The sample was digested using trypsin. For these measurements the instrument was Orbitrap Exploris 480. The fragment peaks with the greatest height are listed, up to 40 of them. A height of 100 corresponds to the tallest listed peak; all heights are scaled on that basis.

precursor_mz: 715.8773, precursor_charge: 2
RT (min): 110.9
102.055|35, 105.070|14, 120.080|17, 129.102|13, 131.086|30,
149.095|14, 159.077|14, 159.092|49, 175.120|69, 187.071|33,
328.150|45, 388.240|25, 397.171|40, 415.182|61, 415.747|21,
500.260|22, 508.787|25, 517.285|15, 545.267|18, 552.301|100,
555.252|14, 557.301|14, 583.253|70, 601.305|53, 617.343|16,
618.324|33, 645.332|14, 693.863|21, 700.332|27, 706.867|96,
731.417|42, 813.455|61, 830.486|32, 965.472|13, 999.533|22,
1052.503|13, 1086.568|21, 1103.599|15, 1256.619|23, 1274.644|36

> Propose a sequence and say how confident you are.
[Formyl]-IGESWVITEGRR - 90%

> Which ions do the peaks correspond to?
- imm(E), 102.06
- internal GE-CO, 159.08
- imm(W), 159.09
- y1, 175.12
- internal GE, 187.07
- b3, 328.15
- y3, 388.24
- b4-H2O, 397.17
- b4, 415.18
- y7++, 415.75
- y4-NH3, 500.26
- y8++, 508.79
- y4, 517.29
- y9++, 552.30
- b5-H2O, 583.25
- y5-NH3, 601.31
- y5, 618.32
- y11++, 645.33
- b6, 700.33
- precursor-H2O++, 706.87
- y6, 731.42
- y7-NH3, 813.46
- y7, 830.49
- y8-NH3, 999.53
- y9-NH3, 1086.57
- y9, 1103.60
- b11, 1256.62

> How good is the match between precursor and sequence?
Theoretical m/z 715.8730; mass error +6.1 ppm.